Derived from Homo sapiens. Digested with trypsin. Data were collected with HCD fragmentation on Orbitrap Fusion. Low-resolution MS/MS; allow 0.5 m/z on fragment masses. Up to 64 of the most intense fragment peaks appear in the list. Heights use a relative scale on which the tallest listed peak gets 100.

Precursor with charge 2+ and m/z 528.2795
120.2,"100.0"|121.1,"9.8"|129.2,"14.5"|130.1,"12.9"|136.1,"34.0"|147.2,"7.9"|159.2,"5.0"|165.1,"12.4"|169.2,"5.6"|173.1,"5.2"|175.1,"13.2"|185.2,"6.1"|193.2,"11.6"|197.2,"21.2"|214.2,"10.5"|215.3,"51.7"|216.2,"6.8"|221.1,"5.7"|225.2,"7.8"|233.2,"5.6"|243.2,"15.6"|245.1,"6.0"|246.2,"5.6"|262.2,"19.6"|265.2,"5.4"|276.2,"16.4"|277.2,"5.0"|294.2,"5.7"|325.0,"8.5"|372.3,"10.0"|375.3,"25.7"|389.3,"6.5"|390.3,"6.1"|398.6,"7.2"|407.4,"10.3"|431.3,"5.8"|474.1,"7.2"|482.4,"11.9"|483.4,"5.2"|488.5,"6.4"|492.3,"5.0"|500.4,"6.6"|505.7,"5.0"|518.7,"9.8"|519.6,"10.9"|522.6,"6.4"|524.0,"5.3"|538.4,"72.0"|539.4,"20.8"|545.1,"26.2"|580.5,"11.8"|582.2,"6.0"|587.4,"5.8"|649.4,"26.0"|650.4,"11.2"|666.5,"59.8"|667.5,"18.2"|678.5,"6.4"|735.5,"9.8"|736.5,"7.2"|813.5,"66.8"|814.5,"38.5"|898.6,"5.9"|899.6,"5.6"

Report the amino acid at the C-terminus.
Arginine, symbol R.

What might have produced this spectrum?
ELFQYISR
Chance of being right: 99%

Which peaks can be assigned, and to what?
175.1 y1
262.2 y2
375.3 y3
538.4 y4
666.5 y5
813.5 y6
407.4 y6^2+
243.2 b2
390.3 b3
245.1 y2-NH3
649.4 y5-NH3
225.2 b2-H2O
372.3 b3-H2O
500.4 b4-H2O
215.3 a2
519.6 precursor-H2O^2+
120.2 imm F
136.1 imm Y
539.4 y4 13C
650.4 y5-NH3 13C
667.5 y5 13C
814.5 y6 13C

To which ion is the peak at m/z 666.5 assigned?
m/z 666.5 is labelled y5, which refers to the last 5 residues (QYISR), charge 1+.

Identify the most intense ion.
The peak at m/z 120.2 is imm F: the immonium ion of phenylalanine.

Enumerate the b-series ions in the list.
b2 and b3.